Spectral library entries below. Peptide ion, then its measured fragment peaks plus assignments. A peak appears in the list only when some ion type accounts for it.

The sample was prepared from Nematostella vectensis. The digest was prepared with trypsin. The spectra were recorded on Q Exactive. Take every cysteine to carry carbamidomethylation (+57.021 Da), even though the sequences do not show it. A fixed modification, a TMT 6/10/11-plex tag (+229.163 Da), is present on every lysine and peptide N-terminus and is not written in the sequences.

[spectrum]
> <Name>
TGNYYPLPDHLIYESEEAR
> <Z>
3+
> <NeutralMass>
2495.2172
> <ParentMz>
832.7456
110.071   100% immonium H
136.075   96% immonium Y
230.169   67% intact tag
828.405   66% b5
996.459   39% y8
883.376   35% y7
1038.541   33% b7
502.280   24% b3
175.118   22% y1
1109.540   20% y9
350.145   20% int. PDH
1458.681   20% y12
331.216   19% b1
800.410   16% a5
1246.600   14% y10
1250.619   14% b9
591.272   11% y5
463.229   10% int. LPDH
1359.688   9% a10
1387.673   9% b10
647.338   9% b4-H2O
1010.546   7% a7
303.221   7% a1
720.312   7% y6
925.455   6% b6
Estimated confidence: high